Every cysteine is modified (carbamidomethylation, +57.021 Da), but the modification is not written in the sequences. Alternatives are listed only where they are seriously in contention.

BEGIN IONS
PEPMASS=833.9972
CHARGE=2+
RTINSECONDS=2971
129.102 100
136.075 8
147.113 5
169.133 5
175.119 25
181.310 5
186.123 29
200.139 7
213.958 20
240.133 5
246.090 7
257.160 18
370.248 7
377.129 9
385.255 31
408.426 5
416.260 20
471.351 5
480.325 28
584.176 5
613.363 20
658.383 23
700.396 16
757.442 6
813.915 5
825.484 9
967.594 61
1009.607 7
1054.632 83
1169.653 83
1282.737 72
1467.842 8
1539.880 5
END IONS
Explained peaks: 175.119 [y1 +R], 416.260 [y3 +QL], 658.383 [y5 +LE], 757.442 [y6 +V], 967.594 [y8 +PL], 1054.632 [y9 +S], 1169.653 [y10 +D], 1282.737 [y11 +I], 1467.842 [y13 +GK], 200.139 [b2 +KA], 257.160 [b3 +G], 385.255 [b4 +K], 613.363 [b6 +ID], 700.396 [b7 +S], 1009.607 [b10 +PLV], 240.133 [b3-NH3], 480.325 [b5-H2O], 825.484 [prec-NH3^2], 186.123 [internal GK]
Sequences that fit:
1. KAGKIDSPLVLEQLR | 0.99
PTMs: none
Elemental formula: C74H131N21O22
Monoisotopic mass: 1665.9778 Da
Matched intensity: 74%
Bond coverage: 10 of 14
Protein: Myosin motor domain-containing protein (DPMN_026642, A0A9D4RDQ0)
Location: 579-593
Residues whose order the peaks leave open: K1-A2, P8-L9, L11-E12, Q13-L14

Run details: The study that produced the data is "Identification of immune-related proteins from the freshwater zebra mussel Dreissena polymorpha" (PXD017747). The sample was taken from Dreissena polymorpha. Enzymatic digestion was performed using trypsin. MS/MS acquired on Q Exactive HF.